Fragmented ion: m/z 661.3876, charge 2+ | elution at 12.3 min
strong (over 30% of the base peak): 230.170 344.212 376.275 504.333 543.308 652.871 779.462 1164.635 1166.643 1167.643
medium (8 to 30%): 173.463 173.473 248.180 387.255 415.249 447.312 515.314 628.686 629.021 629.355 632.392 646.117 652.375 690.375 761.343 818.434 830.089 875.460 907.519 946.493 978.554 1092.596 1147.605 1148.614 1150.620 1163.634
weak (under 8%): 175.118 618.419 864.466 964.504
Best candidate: [TMT6plex]-NAQFQGAK[TMT6plex]
Confidence: 0.90
Runners-up: nothing close
PTMs: a TMT 6/10/11-plex tag on the N-terminus and a TMT 6/10/11-plex tag on K8; Molecular formula: C53[13C]8H98N14[15N]2O16; Calculated mass: 1320.7556 Da; Mass error: +3.8 ppm; Share of listed intensity explained: 52%; Backbone bonds with an ion: 7 of 7; Observed mass: 1320.761 Da; Residues whose order the peaks leave open: none
Ions assigned:
376.275  y1
447.312  y2
504.333  y3
632.392  y4
779.462  y5
907.519  y6
978.554  y7
344.212  b1
415.249  b2
543.308  b3
690.375  b4
818.434  b5
875.460  b6
946.493  b7
387.255  a2
515.314  a3
652.375  precursor-H2O++
652.871  precursor-NH3++
230.170  intact tag

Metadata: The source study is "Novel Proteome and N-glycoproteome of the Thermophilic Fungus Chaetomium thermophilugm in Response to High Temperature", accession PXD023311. The sample originates from Thermochaetoides thermophila. Experimental condition: strain: CGMCC 3.17990; material: mycelium; medium: CCM medium; time: 3 days growth; temperature: 30, 50 and 55 °C mixed in one TMT set; fraction: 13. The digest was prepared with trypsin. Instrument: Q Exactive Plus (fragmentation by HCD).